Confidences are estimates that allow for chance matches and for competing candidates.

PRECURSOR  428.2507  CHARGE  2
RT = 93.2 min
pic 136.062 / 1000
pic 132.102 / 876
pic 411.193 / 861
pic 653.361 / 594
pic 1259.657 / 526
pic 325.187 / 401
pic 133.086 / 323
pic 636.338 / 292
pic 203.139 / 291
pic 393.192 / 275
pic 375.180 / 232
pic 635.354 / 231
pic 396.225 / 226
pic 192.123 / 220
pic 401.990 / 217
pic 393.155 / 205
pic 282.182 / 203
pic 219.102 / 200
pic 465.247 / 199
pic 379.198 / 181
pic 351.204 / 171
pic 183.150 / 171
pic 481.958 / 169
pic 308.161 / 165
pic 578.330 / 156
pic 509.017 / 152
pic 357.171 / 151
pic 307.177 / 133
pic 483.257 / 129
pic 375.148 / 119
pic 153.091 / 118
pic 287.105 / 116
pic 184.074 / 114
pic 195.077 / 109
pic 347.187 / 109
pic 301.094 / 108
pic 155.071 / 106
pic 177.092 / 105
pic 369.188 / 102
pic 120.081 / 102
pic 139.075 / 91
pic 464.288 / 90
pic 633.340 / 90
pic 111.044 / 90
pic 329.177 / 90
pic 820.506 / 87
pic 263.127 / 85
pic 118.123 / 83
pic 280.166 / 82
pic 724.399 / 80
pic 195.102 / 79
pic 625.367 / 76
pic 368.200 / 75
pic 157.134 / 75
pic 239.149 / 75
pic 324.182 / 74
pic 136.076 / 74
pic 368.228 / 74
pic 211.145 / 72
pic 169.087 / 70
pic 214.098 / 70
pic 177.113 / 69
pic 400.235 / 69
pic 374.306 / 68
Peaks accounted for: 132.102 -> y1 +L; 203.139 -> y2 +A; 325.187 -> b3 +NPI; 396.225 -> b4 +A; 483.257 -> b5 +S; 653.361 -> b7 +LG; 724.399 -> b8 +A; 195.077 -> b2-NH3; 307.177 -> b3-H2O; 308.161 -> b3-NH3; 379.198 -> b4-NH3; 465.247 -> b5-H2O; 578.330 -> b6-H2O; 635.354 -> b7-H2O; 636.338 -> b7-NH3; 368.228 -> a4; 625.367 -> a7; 282.182 -> int(PIA)
First choice: NPIASLGAL
Probability: 0.99
Calculated monoisotopic mass: 854.4862 Da | Share of listed intensity explained: 37% | From protein: CUGBP Elav-like family member 1 (CELF1, Q92879) | Organism: Homo sapiens | Observed mass: 854.487 Da

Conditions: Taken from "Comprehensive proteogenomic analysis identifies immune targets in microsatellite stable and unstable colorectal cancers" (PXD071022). organism=Homo sapiens. Experimental condition: material: primary tumor tissue (colon); clinical group: gastrointestinal stromal tumor; extract: HLA class I peptides (W6/32 immunoprecipitation). No protease step here; the peptides were measured undigested. Instrument | Orbitrap Ascend.